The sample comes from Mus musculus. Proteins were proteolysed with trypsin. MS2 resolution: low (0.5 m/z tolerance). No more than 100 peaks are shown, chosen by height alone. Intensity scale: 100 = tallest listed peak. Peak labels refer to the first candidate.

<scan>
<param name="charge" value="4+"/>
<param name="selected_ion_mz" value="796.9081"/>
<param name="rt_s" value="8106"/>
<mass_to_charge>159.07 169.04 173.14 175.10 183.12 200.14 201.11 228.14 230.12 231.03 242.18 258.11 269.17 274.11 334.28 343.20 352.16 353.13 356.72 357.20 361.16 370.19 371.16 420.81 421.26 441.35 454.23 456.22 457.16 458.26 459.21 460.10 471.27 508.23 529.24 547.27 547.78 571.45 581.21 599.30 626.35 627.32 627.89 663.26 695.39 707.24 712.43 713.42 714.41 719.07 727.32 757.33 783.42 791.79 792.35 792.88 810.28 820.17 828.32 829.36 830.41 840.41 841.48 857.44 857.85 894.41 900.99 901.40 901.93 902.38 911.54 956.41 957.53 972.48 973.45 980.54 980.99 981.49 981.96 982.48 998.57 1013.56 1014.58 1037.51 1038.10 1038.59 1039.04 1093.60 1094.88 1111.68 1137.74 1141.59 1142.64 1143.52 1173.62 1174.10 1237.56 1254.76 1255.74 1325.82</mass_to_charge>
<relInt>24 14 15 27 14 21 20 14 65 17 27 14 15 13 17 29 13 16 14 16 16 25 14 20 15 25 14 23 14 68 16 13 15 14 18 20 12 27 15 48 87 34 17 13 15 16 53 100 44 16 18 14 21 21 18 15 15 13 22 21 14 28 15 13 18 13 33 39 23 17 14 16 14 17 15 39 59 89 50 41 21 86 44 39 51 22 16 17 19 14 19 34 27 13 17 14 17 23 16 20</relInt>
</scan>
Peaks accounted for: y1 +R (175.10) | y2 +V (274.11) | y3 +S (361.16) | y4 +P (458.26) | y5 +A (529.24) | y6 +P (626.35) | y7 +S (713.42) | y8 +D (828.32) | y9 +Q (956.41) | y10 +G (1013.56) | y11 +K (1141.59) | y12 +L (1254.76) | y12²⁺ (627.89) | y13 +A (1325.82) | y17²⁺ (901.40) | y18²⁺ +C[+57.0215] (980.99) | y19²⁺ +L (1037.51) | y21²⁺ +SL (1137.74) | b2 +TQ (230.12) | b3 +L (343.20) | b4 +Q (471.27) | b5 +Q (599.30) | b6 +I (712.43) | b7 +Q (840.41) | b8 +A (911.54) | b9 +S (998.57) | b10 +L (1111.68) | b4-NH3 (454.23) | b9-H2O (980.54) | b10-H2O (1093.60) | b6-NH3 or y7-H2O (695.39) | y16²⁺ or b15-H2O²⁺ (857.44) | y23²⁺ or y12-NH3 (1237.56) | y4 iso1 (459.21) | y6 iso1 (627.32) | y7 iso1 (714.41) | b7 iso1 (841.48) | y10 iso1 (1014.58) | y11 iso1 (1142.64) | y12 iso1 (1255.74)
Possible peptides:
- TQLQQIQASLLC[+57.0215]SMEQALKGQDSPAPSVR: secure
Modifications: carbamidomethylation on C12
Elemental formula: C133H226N40O46S2
Error: +0.5 ppm
Intensity explained: 52%
Backbone bonds with an ion: 24 of 28
Observed mass: 3183.603 Da